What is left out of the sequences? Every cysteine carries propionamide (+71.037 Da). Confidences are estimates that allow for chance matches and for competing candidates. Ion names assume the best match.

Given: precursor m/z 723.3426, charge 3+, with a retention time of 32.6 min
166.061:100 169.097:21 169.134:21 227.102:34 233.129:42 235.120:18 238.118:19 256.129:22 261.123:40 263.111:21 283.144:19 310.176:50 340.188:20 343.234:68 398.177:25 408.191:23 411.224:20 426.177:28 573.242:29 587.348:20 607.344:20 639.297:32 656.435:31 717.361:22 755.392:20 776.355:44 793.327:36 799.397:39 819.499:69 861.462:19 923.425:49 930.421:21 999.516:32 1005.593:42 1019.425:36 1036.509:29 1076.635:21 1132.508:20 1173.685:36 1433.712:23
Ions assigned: 310.18 y2 +YK; 639.30 y5 +AEE; 776.36 y6 +H; 923.43 y7 +F; 1036.51 y8 +L; 166.06 b1 +[Formyl]-H; 263.11 b2 +P; 426.18 b3 +Y; 573.24 b4 +F; 793.33 b6 +YG; 1019.43 b8 +PE; 1132.51 b9 +L; 235.12 a2; 227.10 internal PE; 233.13 internal PY-CO; 261.12 internal PY; 340.19 internal PEL; 408.19 internal PYF
Possible sequences:
1. [Formyl]-HPYFYGPELLFHAEEYK - 0.80
2. other - 0.20
Precursor neutral mass: 2167.006 Da

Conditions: Proteolysis was carried out with trypsin. How were the spectra acquired? On Orbitrap Exploris 240, using HCD.